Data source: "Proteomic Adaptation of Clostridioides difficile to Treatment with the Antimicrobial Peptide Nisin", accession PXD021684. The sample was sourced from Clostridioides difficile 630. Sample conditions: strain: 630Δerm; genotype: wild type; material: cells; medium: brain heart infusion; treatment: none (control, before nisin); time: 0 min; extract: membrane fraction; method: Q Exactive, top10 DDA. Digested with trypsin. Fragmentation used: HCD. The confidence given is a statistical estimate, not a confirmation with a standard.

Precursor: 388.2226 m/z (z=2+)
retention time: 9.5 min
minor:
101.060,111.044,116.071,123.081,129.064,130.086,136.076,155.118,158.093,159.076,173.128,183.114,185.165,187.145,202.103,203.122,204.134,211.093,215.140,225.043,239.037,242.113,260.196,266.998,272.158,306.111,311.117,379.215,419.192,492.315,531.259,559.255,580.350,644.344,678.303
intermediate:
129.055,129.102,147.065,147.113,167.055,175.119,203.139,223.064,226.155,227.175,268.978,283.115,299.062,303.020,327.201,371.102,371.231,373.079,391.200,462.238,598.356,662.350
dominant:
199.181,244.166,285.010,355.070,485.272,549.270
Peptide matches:
- LLSAM[Oxidation]PK 0.99
PTMs: oxidation on M5 | Molecular formula: C34H62N8O10S | Calculated mass: 774.4310 Da | Mass error: -0.4 ppm | Intensity explained: 50% | Backbone bonds with an ion: 6 of 6 | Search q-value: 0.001 | Species: Clostridioides difficile | Observed mass: 774.431 Da | Residues the ladder does not order: none
Identified fragments:
147.113: y1
244.166: y2
391.200: y3
462.238: y4
549.270: y5
662.350: y6
227.175: b2
129.102: y1-H2O
130.086: y1-NH3
226.155: y2-H2O
327.201: y3-CH4SO
485.272: y5-CH4SO
531.259: y5-H2O
598.356: y6-CH4SO
644.344: y6-H2O
199.181: a2
379.215: p-H2O(2+)
272.158: LSA internal
306.111: SAM[Oxidation] internal